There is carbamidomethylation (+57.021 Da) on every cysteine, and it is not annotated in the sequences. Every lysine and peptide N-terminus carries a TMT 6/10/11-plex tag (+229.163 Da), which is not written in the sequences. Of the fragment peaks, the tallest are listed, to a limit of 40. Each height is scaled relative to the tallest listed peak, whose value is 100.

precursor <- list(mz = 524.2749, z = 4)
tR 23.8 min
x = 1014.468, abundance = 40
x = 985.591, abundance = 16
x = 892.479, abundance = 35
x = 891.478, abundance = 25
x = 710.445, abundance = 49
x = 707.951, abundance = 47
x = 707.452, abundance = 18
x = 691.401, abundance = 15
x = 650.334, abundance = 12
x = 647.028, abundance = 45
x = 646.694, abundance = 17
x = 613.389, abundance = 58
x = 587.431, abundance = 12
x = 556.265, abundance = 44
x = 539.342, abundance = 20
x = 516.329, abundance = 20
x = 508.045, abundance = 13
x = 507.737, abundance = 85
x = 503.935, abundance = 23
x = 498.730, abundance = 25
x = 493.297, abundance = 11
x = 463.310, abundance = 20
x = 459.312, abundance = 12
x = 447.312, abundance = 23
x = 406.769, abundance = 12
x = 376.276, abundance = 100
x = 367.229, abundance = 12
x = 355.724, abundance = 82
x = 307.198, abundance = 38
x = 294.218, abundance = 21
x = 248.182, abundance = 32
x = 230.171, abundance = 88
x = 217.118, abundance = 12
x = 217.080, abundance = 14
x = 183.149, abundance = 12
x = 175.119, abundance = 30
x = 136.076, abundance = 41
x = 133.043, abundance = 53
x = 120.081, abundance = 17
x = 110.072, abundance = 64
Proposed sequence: HSQTTDDPLCPPGT[Dehydrated]K
Chance of being right: 90%
Other candidates: n/a
Molecular formula: C84[13C]8H146N22[15N]2O29S; Theoretical neutral mass: 2093.0617 Da; Mass error: +4.2 ppm; Explained intensity: 60%; Order not shown by the fragments: S2-D7, L9-C10
Annotated peaks:
- imm. H, 110.072
- imm. C(cam), 133.043
- internal TD, 217.080
- tag ion, 230.171
- y4^2, 307.198
- y5^2, 355.724
- b1, 367.229
- y1, 376.276
- y2, 459.312
- b7-H2O^2, 498.730
- b7^2, 507.737
- y3, 516.329
- b8^2, 556.265
- y4, 613.389
- y5, 710.445
- b7, 1014.468

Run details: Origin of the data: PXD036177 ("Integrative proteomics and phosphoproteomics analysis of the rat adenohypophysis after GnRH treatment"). Sample source (organism): Rattus norvegicus. Sample details: material: adenohypophysis; multiplexed conditions: negative control and GnRH (gonadorelin) treated. Protease: trypsin. Precursors were fragmented using HCD; instrument: Q Exactive HF.